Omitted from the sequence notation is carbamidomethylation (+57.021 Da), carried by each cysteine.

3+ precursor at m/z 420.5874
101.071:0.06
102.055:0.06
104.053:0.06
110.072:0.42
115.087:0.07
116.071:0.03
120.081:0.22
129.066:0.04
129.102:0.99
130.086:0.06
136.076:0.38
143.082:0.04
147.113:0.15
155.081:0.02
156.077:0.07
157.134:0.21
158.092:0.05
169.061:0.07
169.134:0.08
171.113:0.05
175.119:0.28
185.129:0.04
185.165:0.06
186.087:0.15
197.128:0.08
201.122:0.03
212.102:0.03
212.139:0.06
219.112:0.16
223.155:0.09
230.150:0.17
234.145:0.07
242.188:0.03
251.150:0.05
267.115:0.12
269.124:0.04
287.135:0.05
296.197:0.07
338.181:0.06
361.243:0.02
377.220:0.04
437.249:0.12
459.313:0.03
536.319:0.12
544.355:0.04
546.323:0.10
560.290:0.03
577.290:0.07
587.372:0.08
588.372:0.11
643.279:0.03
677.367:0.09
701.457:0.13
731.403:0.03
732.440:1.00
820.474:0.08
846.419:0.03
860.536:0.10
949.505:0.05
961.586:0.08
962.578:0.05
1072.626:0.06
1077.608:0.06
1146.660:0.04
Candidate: IGQTKPVVVYR (confidence 0.99)
Mods: none
Chemical formula: C58H98N16O15
Intensity explained: 34%
Cleavages seen: 9 of 10
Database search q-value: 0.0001
Species: Homo sapiens
Neutral mass: 1258.740 Da
Stretches of unproven order: P6-V7
Identified fragments: 732.440 y6; 136.076 imm Y; 175.119 y1; 437.249 y3; 536.319 y4; 860.536 y7; 961.586 y8; 296.197 PVV internal; 101.071 imm Q; 338.181 y2; 158.092 y1-NH3; 287.135 GQT internal; 171.113 b2; 269.124 GQT-H2O internal; 1146.660 y10

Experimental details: Species: Homo sapiens. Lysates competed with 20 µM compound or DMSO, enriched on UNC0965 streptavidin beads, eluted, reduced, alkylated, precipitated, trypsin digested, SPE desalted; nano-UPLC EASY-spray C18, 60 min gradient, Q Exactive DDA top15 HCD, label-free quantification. Experimental condition: strain: MCF7; material: whole cell lysate; extract: affinity pull-down on immobilised UNC0965 (biotinylated UNC0638). Digest: trypsin. Data were collected on Q Exactive. The peak lists were processed by MaxQuant, which moves fragments of known charge to their 1+ m/z.